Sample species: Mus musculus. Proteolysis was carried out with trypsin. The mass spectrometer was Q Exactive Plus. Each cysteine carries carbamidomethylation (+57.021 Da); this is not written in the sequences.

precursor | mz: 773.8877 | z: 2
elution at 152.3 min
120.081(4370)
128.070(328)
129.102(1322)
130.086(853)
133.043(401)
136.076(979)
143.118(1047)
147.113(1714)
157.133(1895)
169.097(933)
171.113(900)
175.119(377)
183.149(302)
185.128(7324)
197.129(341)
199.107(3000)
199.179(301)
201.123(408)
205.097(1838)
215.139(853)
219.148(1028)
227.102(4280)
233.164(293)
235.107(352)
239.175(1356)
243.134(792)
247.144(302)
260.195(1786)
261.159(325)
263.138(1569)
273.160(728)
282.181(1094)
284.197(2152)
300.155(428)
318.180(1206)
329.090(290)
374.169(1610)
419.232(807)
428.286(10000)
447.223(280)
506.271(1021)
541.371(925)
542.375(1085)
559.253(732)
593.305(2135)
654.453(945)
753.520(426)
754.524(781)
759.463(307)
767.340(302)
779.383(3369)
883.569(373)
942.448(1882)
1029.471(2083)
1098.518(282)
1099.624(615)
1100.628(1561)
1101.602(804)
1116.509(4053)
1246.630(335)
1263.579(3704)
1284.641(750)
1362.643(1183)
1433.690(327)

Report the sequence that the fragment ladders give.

The precursor, m/z 773.8877 with charge state 2+, has neutral mass 1545.761 Da.

y ladder (C-terminus first), start = water + proton (19.018):
y2 263.138: +244.120 = possibly F + P, or L/I + M
y3 419.232: +156.094 = R
y4 506.271: +87.039 = S
y5 593.305: +87.034 = S
y6 779.383: +186.078 = W
y7 942.448: +163.065 = Y
y8 1029.471: +87.023 = S
y9 1116.509: +87.038 = S
y10 1263.579: +147.070 = F
y11 1362.643: +99.064 = V
y12 1433.690: +71.047 = A
The gap from the last y ion to the whole peptide (MH+) is 113.08, which corresponds to L/I

The b ladder begins at 1.007 (a proton) and is read from the N-terminus:
b2 185.128: +184.121 = possibly A + L/I
b3 284.197: +99.069 = V
b ion 1284.641: +1000.444 = a gap, left open
Last b -> MH+ - H2O (whole peptide): 244.12 = possibly F + P, or L/I + M

Reading, N- to C-terminus: LAVFSSYWSSR(244.120 Da) (unresolved stretches are given as masses). L = Leu or Ile.

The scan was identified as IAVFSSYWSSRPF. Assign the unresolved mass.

244.120: PF, 244.121 by calculation
Whole peptide: calculated 1545.762 Da, measured 1545.761.

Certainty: secure, 99%
Explained peaks: 263.138: y2, 419.232: y3, 506.271: y4, 593.305: y5, 779.383: y6, 942.448: y7, 1029.471: y8, 1116.509: y9, 1263.579: y10, 1362.643: y11, 1433.690: y12, 185.128: b2, 284.197: b3, 1284.641: b11, 157.133: a2, 143.118: AV-CO internal, 171.113: AV internal, 219.148: VF-CO internal, 235.107: FS internal, 247.144: VF internal, 318.180: AVF internal, 120.081: immonium F, 136.076: immonium Y